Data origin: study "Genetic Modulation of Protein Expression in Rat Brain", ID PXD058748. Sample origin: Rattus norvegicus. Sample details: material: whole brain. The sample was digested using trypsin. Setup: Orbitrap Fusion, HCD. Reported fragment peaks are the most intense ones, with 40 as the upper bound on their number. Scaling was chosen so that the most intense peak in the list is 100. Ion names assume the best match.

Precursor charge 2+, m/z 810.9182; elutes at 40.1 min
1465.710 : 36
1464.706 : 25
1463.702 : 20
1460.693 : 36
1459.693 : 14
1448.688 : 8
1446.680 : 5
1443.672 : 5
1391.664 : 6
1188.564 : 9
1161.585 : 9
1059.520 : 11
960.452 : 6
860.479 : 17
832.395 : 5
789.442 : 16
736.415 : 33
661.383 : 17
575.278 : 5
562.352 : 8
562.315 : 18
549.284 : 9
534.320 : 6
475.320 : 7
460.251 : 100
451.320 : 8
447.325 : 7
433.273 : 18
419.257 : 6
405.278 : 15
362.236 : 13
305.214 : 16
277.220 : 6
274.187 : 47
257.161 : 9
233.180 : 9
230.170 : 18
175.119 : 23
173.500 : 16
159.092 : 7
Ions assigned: 159.092 imm(W), 175.119 y1, 257.161 y2-NH3, 274.187 y2, 305.214 tag ion, 405.278 a1, 433.273 b1, 460.251 y4, 534.320 a2, 562.315 b2, 575.278 y5, 661.383 b3, 789.442 b4, 832.395 y7, 860.479 b5, 960.452 y8, 1059.520 y9, 1161.585 b7, 1188.564 y10
Peptide matches: {"(tmtpro)-QEVQAWDGEVR": "very high, 99%"}
Modified residues: a TMTpro tag on the N-terminus; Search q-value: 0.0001; Protein: Ubiquitin carboxyl-terminal hydrolase (Usp5, A6ILL7); Species: Rattus norvegicus; Observed mass: 1619.822 Da; Order not shown by the fragments: G8-E9